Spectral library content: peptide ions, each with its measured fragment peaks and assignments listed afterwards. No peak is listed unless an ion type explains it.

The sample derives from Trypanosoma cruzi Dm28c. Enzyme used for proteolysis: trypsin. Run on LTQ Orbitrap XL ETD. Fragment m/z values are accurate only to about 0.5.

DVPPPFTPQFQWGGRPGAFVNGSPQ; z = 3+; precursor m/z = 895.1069
749.47=236 b13++
754.38=69 b7
779.49=50 y15++
965.74=127 y18++
968.67=102 b18++
973.53=225 y10
1091.90=141 b20++
1148.96=89 b21++
1211.70=375 b23-H2O++
1220.83=1000 b23++
1235.25=173 y23++
Certainty: very strong

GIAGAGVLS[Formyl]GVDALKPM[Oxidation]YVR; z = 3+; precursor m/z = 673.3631
342.21=137 a5
508.33=123 b7-H2O
526.31=84 b7
554.95=106 y9++
616.77=458 y18+++
632.71=90 y11++
681.37=125 y5
690.53=240 y12++
747.04=816 y13++
791.46=99 b17++ or y6-H2O
796.62=234 y14++
825.10=1000 y15++
860.63=182 y16++
889.10=656 y17++
904.50=126 y7-H2O
924.69=737 y18++
Certainty: strong

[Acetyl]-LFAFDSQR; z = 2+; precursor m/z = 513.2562
275.19=168 a2
285.14=208 b2-H2O or y2-H2O
303.14=208 b2 or y2
356.21=55 b3-H2O
374.22=207 b3
375.34=66 b3 isotope
390.28=125 y3
391.36=41 y3 isotope
435.87=193 y7++
652.36=468 y5
653.41=148 y5 isotope
723.35=1000 y6
724.42=310 y6 isotope
870.47=39 y7
Certainty: strong

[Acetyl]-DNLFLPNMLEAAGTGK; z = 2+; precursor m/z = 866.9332
272.22=62 b2
357.25=61 a3
362.36=29 y4
367.17=94 b3-H2O
385.22=320 b3
386.17=46 b3 isotope
514.23=51 b4-H2O
515.22=67 b4-NH3
532.29=378 b4
533.34=110 b4 isotope
601.31=41 y12++
628.34=145 b5-NH3
629.32=63 b5-NH3 isotope
633.50=29 y7
645.34=234 b5
646.39=103 b5 isotope
746.51=39 y8
828.59=51 a7
987.55=66 b8
1071.61=86 y11-NH3
1088.56=1000 y11
1089.55=828 y11 isotope
1201.64=395 y12
1202.61=363 y12 isotope
1348.68=125 y13
Certainty: strong